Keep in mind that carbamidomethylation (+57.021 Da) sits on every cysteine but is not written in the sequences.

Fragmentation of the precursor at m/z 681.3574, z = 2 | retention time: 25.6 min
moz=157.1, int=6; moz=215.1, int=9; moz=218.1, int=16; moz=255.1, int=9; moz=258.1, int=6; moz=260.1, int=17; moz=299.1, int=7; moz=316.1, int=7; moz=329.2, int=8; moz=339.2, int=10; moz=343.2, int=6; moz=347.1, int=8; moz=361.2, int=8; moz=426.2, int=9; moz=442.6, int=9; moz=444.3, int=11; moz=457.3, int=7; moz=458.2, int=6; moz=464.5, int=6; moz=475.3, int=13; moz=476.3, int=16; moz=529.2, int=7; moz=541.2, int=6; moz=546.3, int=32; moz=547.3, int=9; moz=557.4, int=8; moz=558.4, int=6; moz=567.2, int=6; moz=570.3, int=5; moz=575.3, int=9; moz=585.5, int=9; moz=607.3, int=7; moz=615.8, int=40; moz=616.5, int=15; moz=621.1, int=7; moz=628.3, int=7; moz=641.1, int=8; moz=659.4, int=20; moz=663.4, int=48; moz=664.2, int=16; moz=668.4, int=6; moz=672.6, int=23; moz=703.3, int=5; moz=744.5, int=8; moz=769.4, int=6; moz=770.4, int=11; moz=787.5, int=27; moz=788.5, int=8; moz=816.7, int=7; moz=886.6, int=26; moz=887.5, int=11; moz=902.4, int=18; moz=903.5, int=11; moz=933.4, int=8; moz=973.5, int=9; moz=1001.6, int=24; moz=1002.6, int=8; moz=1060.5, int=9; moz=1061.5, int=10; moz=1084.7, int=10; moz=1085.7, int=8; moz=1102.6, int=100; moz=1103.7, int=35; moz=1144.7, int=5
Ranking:
1. MKTDVQIAQEAK: very high, 99%
Modifications: none; Theoretical neutral mass: 1360.7021 Da; Precursor error: -1.3 ppm; Bonds covered: 10 of 11; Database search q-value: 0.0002; Precursor neutral mass: 1360.700 Da
Peak annotations: 1102.6 [y10] | 615.8 [y11^2] | 1103.7 [y10 iso1] | 546.3 [y5] | 787.5 [y7] | 886.6 [y8] | 1001.6 [y9] | 672.6 [precursor-H2O^2] | 659.4 [y6] | 260.1 [b2] | 476.3 [b4] | 218.1 [y2] | 475.3 [y4] | 887.5 [b8] | 770.4 [y7-NH3] | 1084.7 [y10-H2O] | 575.3 [b5] | 347.1 [y3] | 1085.7 [y10-H2O iso1] | 557.4 [b5-H2O] | 1002.6 [y9 iso1] | 329.2 [y3-H2O] | 361.2 [b3] | 529.2 [y5-NH3] | 457.3 [y4-H2O] | 769.4 [y7-H2O] | 343.2 [b3-H2O] | 1144.7 [b10] | 703.3 [b6]

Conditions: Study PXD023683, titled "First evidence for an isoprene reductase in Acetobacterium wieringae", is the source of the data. Recorded for this sample: organism: enrichment culture (Acetobacterium wieringae and Comamonas sp.); material: cells; medium: H2/bicarbonate minimal medium; treatment: isoprene; time: 10 days. The protease here was trypsin. The peptide ions were fragmented by HCD; the mass spectrometer was Orbitrap Fusion Lumos. The fragment scans are low resolution (about ±0.5 m/z).